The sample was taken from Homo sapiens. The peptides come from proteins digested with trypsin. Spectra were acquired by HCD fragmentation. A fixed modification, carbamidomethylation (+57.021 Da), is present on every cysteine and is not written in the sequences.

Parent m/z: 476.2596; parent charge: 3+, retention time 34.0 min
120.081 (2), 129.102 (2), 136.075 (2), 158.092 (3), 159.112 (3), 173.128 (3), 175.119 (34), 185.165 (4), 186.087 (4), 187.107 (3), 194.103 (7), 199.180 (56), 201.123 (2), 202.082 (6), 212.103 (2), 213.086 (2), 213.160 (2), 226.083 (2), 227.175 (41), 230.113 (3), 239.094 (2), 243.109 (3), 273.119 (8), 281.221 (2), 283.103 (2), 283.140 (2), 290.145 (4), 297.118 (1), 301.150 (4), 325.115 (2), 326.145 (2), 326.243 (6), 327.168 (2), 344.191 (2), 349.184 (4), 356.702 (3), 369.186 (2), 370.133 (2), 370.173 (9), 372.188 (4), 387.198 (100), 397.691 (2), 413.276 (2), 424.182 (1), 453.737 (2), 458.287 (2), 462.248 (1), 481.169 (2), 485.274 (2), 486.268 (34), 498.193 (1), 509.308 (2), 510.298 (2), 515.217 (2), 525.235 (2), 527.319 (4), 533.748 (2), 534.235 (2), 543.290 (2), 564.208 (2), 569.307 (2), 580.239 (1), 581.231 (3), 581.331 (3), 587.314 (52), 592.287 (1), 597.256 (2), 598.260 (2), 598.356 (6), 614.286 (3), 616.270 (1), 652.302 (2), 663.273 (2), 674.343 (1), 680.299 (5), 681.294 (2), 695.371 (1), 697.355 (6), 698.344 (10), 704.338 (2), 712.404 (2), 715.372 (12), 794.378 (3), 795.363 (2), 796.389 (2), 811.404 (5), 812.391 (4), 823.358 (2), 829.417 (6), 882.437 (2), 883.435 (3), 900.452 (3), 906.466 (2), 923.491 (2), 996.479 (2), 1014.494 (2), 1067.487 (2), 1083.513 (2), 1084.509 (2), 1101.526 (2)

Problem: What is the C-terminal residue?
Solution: Arginine [R].

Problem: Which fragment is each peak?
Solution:
* 175.119 = y1 +R
* 290.145 = y2 +D
* 387.198 = y3 +P
* 194.103 = y3²⁺
* 486.268 = y4 +V
* 587.314 = y5 +T
* 715.372 = y6 +Q
* 829.417 = y7 +N
* 900.452 = y8 +A
* 1014.494 = y9 +N
* 1101.526 = y10 +S
* 227.175 = b2 +LL
* 326.243 = b3 +V
* 413.276 = b4 +S
* 527.319 = b5 +N
* 598.356 = b6 +A
* 712.404 = b7 +N
* 158.092 = y1-NH3
* 273.119 = y2-NH3
* 369.186 = y3-H2O
* 370.173 = y3-NH3
* 569.307 = y5-H2O
* 697.355 = y6-H2O
* 698.344 = y6-NH3
* 349.184 = y6-H2O²⁺
* 811.404 = y7-H2O
* 812.391 = y7-NH3
* 882.437 = y8-H2O
* 996.479 = y9-H2O
* 1083.513 = y10-H2O
* 1084.509 = y10-NH3
* 592.287 = y11-NH3²⁺
* 509.308 = b5-H2O
* 581.331 = b6-NH3
* 695.371 = b7-NH3
* 923.491 = b9-H2O
* 199.180 = a2
* 159.112 = internal VS-CO
* 173.128 = internal TV-CO
* 185.165 = internal LV-CO
* 186.087 = internal NA
* 187.107 = internal VS
* 201.123 = internal TV
* 202.082 = internal SN
* 212.103 = internal QT-H2O
* 213.086 = internal PD
* 213.160 = internal LV
* 230.113 = internal QT
* 243.109 = internal NQ
* 283.140 = internal VSN-H2O
* 301.150 = internal VSN
* 372.188 = internal VSNA

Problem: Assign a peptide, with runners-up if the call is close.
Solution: {"LLVSNANQTVPDR": "99%"}

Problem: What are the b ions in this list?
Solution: b2, b3, b4, b5, b6 and b7.